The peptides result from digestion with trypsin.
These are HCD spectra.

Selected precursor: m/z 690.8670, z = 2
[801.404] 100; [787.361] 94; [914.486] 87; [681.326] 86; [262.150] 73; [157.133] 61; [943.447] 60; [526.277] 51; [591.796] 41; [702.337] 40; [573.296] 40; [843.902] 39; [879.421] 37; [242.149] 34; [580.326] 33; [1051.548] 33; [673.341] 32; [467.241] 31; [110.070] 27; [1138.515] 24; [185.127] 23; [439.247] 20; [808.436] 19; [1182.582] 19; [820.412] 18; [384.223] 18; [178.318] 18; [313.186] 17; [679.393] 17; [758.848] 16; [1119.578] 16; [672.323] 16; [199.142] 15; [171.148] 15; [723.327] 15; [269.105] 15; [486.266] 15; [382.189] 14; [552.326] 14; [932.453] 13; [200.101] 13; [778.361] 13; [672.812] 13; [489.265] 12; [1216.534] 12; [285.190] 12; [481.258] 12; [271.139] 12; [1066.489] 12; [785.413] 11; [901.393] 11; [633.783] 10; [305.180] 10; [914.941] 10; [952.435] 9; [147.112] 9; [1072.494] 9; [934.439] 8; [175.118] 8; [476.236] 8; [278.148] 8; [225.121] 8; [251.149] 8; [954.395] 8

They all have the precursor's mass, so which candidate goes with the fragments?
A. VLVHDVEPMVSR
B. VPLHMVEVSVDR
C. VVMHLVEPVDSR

Choice C, VVMHLVEPVDSR.

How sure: 99%
Ions assigned: 110.070 immonium H, 171.148 a2, 175.118 y1, 199.142 b2, 251.149 internal HL, 262.150 y2, 269.105 internal MH, 382.189 internal MHL, 439.247 a4, 467.241 b4, 481.258 internal VMHL, 526.277 y9^2, 552.326 a5, 573.296 y5, 580.326 b5, 591.796 y10^2, 679.393 b6, 702.337 y6, 801.404 y7, 808.436 b7, 914.486 y8, 1051.548 y9, 1119.578 b10, 1182.582 y10